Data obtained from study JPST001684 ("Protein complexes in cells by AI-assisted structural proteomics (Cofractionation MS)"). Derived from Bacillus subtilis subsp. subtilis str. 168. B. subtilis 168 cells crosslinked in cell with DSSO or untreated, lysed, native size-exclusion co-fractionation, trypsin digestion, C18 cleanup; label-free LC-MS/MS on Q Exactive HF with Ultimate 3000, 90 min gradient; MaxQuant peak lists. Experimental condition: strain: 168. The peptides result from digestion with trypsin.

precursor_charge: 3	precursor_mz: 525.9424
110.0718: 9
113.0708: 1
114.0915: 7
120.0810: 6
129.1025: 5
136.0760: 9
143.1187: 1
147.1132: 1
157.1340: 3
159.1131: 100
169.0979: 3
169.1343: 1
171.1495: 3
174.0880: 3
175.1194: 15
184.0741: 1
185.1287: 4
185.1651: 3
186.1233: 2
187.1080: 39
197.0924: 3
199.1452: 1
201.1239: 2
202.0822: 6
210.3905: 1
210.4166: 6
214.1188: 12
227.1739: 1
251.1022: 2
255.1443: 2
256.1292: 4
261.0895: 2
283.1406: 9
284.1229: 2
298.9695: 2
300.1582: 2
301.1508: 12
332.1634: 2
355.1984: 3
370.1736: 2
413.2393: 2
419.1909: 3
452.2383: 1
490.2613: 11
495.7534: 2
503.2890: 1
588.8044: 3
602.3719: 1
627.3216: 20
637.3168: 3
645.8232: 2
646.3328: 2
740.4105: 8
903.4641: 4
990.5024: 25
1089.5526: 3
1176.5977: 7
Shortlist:
1. SVVNSVSYIHSLDR - 99%
PTMs: none; Chemical formula: C68H110N20O23; Calculated monoisotopic mass: 1574.8053 Da; Taxon: Bacillus subtilis; Observed mass: 1574.805 Da; Order taken from the database: S1-V2, S5-V6, S11-D13
Fragment assignments:
110.07: H immonium
136.08: Y immonium
159.11: a2
169.10: b2-H2O
171.15: int. VV-CO
174.09: int. NS-CO
175.12: y1
186.12: int. VN-CO
187.11: b2
199.15: int. VV
201.12: int. SL
202.08: int. NS
214.12: int. VN
251.10: int. SY
283.14: int. VNS-H2O
301.15: int. VNS
452.24: y7^2
490.26: y4
495.75: y8^2
588.80: y10^2
627.32: y5
637.32: y11-NH3^2
645.82: y11^2
740.41: y6
903.46: y7
990.50: y8
1176.60: y10